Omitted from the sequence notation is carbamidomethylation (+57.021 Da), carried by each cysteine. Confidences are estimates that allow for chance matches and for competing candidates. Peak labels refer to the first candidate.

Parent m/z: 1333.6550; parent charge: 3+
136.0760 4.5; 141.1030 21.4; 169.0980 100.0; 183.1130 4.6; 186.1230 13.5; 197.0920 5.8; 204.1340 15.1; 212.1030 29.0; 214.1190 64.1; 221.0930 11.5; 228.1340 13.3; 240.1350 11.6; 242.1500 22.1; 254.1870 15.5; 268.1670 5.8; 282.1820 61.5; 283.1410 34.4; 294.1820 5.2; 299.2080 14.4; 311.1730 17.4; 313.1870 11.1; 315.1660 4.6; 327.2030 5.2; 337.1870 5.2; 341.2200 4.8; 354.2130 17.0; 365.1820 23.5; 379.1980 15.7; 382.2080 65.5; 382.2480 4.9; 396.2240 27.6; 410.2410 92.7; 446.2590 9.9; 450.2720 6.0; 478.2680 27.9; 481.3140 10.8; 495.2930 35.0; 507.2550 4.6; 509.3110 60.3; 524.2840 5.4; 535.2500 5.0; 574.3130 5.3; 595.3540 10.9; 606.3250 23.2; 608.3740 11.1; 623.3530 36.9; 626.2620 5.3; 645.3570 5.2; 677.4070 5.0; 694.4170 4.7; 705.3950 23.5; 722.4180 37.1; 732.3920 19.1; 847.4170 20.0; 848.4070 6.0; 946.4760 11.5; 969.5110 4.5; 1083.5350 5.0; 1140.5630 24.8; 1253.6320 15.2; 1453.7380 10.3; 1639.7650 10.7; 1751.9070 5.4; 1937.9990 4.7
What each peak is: Imm-Y = 136.0760 | internal-PA-CO = 141.1030 | internal-PA = 169.0980 | a2 = 186.1230 | b2-NH3 = 197.0920 | y2 = 204.1340 | internal-NP = 212.1030 | b2 = 214.1190 | internal-QV = 228.1340 | internal-IQ = 242.1500 | internal-PAI = 282.1820 | internal-NPA = 283.1410 | b3 = 311.1730 | internal-AIQ = 313.1870 | y3-H2O = 315.1660 | internal-IQV = 341.2200 | a4 = 354.2130 | b4-NH3 = 365.1820 | b4 = 382.2080 | internal-NPAI = 396.2240 | internal-PAIQ = 410.2410 | y4 = 446.2590 | b5-NH3 = 478.2680 | b5 = 495.2930 | internal-PAIQV = 509.3110 | y5 = 574.3130 | a6 = 595.3540 | b6-NH3 = 606.3250 | b6 = 623.3530 | y6 = 645.3570 | b7-NH3 = 705.3950 | b7 = 722.4180 | y7 = 732.3920 | y8 = 847.4170 | y9 = 946.4760 | y19++ = 969.5110 | y10 = 1083.5350 | y11 = 1140.5630 | y12 = 1253.6320 | y14 = 1453.7380 | y18 = 1751.9070 | y19 = 1937.9990
Candidates:
1) VNPAIQVPTLCGNMYCGSVWGGLASIIGHVDSAQLEGK (99%)
Molecular formula: C174H276N48O54S3 | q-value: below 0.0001 | Protein: Hydroxymethylglutaryl-CoA synthase (NCU03922, Q1K5Z3) | Observed mass: 3997.943 Da | Residues whose order the peaks leave open: V1-N2, P8-V19, G21-A24, S25-I26, L35-E36, G37-K38

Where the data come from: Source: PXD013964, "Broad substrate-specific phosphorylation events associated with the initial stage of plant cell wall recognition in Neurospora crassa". Origin (species): Neurospora crassa. Sample details: strain: FGSC 2489; genotype: wild type; medium: Vogel's salts, pre-grown on 2% sucrose; treatment: cellobiose; dose: 0.5%; time: 2 minute. enzyme=trypsin. Mass spectrometer used: Q Exactive.